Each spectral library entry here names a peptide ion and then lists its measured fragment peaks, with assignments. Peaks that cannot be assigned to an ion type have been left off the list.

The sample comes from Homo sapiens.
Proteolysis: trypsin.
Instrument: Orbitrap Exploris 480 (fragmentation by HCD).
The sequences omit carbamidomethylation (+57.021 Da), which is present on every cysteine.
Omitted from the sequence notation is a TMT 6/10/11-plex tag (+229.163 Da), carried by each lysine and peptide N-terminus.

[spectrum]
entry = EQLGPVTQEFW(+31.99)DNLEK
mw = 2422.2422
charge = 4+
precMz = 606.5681
MZ  relative abundance  Ion
120.081  0.234  F immonium
155.082  0.039  int GP
169.134  0.141  int PV-CO
197.128  0.030  int PV
201.123  0.022  int VT
212.103  0.029  int TQ-H2O
230.113  0.145  int TQ
230.170  0.156  intact tag
244.162  0.032  y2-H2O++
258.108  0.036  int QE
280.164  0.040  int PVT-H2O
298.176  0.037  int PVT
334.102  0.022  int W(+31.99)D
359.156  0.077  int TQE
359.212  0.085  b1+
366.144  0.031  int FW(+31.99)
376.277  0.516  y1+
426.231  0.023  int PVTQ
459.275  0.054  a2+
481.171  0.029  int FW(+31.99)D
487.267  0.501  b2+
505.318  0.757  y2+
572.359  0.082  a3+
600.355  0.267  b3+
618.402  0.151  y3+
657.376  1.000  b4+
715.420  0.028  y4-NH3+
732.448  0.068  y4+
754.428  0.030  b5+
825.503  0.139  a6+
830.448  0.051  y5-NH3+
847.474  0.067  y5+
853.498  0.216  b6+
936.535  0.032  b7-H2O+
954.545  0.061  b7+
1048.517  0.035  y6-NH3+
1065.544  0.036  y6+
1082.615  0.034  b8+
1211.657  0.043  b9+
1341.639  0.021  y8+
P(correct): 0.90

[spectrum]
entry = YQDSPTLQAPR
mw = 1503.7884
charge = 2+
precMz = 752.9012
MZ  relative abundance  Ion
112.087  0.067  R-NH3 immonium
136.076  0.099  Y immonium
158.092  0.056  y1-NH3+
175.119  0.136  y1+
230.170  1.000  intact tag
255.144  0.329  y2-NH3+
272.172  0.205  y2+
326.182  0.095  y3-NH3+
343.210  0.075  y3+
365.242  0.145  a1+
393.232  0.223  b1+
521.295  0.149  b2+
636.319  0.686  b3+
723.353  0.242  b4+
743.902  0.093  precursor-H2O++
782.452  0.209  y7+
869.484  0.856  y8+
903.442  0.137  b6-H2O+
921.451  0.242  b6+
984.507  0.190  y9+
1034.542  0.180  b7+
1112.569  0.223  y10+
1162.594  0.171  b8+
P(correct): 0.99

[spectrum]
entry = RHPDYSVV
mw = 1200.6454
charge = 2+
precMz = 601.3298
MZ  relative abundance  Ion
110.071  0.054  H immonium
118.086  0.035  y1+
136.076  0.038  Y immonium
159.113  0.058  int SV-CO
187.107  0.035  int SV
213.087  0.081  int PD
217.154  0.042  y2+
230.170  0.049  intact tag
235.117  0.026  int HP
359.695  0.304  b4-NH3++
368.208  1.000  b4++
376.152  0.032  int PDY
386.271  0.135  b1+
441.227  0.065  b5-NH3++
449.740  0.153  b5++
463.178  0.038  int PDYS
484.251  0.220  b6-H2O++
484.745  0.104  b6-NH3++
493.256  0.408  b6++
495.336  0.026  a2+
506.303  0.192  b2-NH3+
523.329  0.057  b2+
542.789  0.082  b7++
718.380  0.074  b4-NH3+
735.408  0.102  b4+
881.448  0.024  b5-NH3+
898.473  0.026  b5+
957.509  0.078  a6+
967.494  0.083  b6-H2O+
968.485  0.034  b6-NH3+
985.506  0.073  b6+
P(correct): 0.99